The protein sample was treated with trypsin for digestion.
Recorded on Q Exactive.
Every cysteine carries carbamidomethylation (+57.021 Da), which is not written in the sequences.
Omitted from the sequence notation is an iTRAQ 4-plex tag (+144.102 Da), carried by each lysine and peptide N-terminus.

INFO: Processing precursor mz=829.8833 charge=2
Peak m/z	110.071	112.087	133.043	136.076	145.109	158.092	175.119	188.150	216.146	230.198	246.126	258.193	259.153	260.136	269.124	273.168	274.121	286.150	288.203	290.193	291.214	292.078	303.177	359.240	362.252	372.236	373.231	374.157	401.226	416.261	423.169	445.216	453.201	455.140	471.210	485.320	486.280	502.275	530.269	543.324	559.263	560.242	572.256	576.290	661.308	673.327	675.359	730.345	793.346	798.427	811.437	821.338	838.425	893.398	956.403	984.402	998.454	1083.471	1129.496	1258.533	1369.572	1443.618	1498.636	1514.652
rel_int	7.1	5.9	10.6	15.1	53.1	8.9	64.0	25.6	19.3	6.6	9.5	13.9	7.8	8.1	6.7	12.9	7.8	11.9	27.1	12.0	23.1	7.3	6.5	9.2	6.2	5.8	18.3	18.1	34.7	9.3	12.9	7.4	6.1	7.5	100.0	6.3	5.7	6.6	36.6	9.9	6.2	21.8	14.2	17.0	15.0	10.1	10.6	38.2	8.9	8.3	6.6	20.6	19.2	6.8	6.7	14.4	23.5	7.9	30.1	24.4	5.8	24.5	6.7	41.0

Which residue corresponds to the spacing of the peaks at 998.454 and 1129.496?
Difference 131.042, in line with methionine (M) (residue mass 131.040).

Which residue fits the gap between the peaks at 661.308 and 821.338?
Difference 160.030, in line with cysteine (C) with carbamidomethylation (residue mass 160.031).

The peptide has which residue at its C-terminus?
Arginine, R.

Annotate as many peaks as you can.
175.119 is y1+ +R, 303.177 is y2+ +Q, 416.261 is y3+ +L, 576.290 is y4+ +C, 675.359 is y5+ +V, 838.425 is y6+ +Y, 998.454 is y7+ +C, 1129.496 is y8+ +M, 1258.533 is y9+ +E, 1443.618 is y11+ +GQ, 216.146 is b1+ +A, 273.168 is b2+ +G, 401.226 is b3+ +Q, 530.269 is b4+ +E, 661.308 is b5+ +M, 821.338 is b6+ +C, 984.402 is b7+ +Y, 1083.471 is b8+ +V, 158.092 is y1-NH3+, 286.150 is y2-NH3+, 559.263 is y4-NH3+, 1369.572 is y10-NH3+, 188.150 is a1+, 373.231 is a3+, 502.275 is a4+, 793.346 is a6+, 956.403 is a7+, 246.126 is internal CL-CO, 274.121 is internal CL, 292.078 is internal MC, 423.169 is internal CYV, 455.140 is internal MCY, 112.087 is Imm-R-NH3, 133.043 is Imm-C(cam), 136.076 is Imm-Y, 145.109 is tag ion

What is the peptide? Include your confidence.
AGQEMCYVCLQR (0.99)

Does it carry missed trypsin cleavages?
None.

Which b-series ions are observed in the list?
b1, b2, b3, b4, b5, b6, b7 and b8.

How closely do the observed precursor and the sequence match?
The deviation from the calculated m/z of 829.8821 is +1.4 ppm.